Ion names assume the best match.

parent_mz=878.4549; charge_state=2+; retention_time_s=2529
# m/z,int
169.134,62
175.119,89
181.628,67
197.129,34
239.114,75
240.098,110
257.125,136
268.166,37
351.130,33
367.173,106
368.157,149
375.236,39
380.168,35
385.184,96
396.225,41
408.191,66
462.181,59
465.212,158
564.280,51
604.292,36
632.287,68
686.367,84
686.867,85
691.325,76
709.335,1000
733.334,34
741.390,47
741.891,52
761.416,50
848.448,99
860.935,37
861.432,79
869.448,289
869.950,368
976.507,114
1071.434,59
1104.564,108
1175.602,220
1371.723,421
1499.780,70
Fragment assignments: y1 175.119, y3 375.236, y7 761.416, y8 848.448, y9 976.507, y10 1104.564, y11 1175.602, y13 1371.723, y13(2+) 686.367, y14 1499.780, b2 257.125, b3 385.184, y14-18(2+) 741.390, b2-18 239.114, b2-17 240.098, b3-18 367.173, b3-17 368.157, b4-17 465.212, b5-17 564.280, p-18(2+) 869.448, internal PV-28 169.134, internal PV 197.129, internal PVA 268.166, internal QPVA 396.225, y13(2+)+i 686.867, y14-18(2+)+i 741.891, p-18(2+)+i 869.950
Putative peptide: QQQPVAQQSGSELSLR (prob. 99%)
Modifications: none; Chemical formula: C72H122N24O27; Monoisotopic mass: 1754.8911 Da; Mass error: +2.3 ppm; Bond coverage: 9 of 15; Neutral mass: 1754.895 Da

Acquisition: Sample source (organism): Cricetulus griseus. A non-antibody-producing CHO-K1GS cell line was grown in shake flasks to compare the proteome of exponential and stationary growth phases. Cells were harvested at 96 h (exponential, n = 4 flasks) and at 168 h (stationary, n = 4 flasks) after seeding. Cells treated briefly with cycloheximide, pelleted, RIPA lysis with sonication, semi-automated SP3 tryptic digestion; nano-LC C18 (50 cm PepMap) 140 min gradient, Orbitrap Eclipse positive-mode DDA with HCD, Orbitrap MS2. Experimental condition: strain: CHO-K1GS (non-antibody producing); material: cell pellet; medium: CD FortiCHO with 4 mM L-glutamine; treatment: cycloheximide before harvest; dose: 100 µg/ml for 5 min; time: 96 h (exponential phase). Digestion enzyme: trypsin. Setup: Orbitrap Eclipse, HCD.